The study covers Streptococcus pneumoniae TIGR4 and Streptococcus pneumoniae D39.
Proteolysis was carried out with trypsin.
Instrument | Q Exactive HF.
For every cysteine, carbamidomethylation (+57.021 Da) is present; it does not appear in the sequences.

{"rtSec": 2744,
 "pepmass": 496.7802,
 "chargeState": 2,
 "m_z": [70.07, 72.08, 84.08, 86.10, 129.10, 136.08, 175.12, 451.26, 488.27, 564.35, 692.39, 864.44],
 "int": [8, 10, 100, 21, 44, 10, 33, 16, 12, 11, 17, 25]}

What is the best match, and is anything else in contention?
KGDQLYIR 0.99

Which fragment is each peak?
| m/z | ion |
|---|---|
| 84.08 | Imm-K-17 |
| 86.10 | Imm-L/I |
| 136.08 | Imm-Y |
| 175.12 | y(1) |
| 451.26 | y(3) |
| 488.27 | parent-17^2 |
| 564.35 | y(4) |
| 864.44 | y(7) |

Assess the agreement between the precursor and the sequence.
Theoretical m/z 496.7798; mass error +0.8 ppm.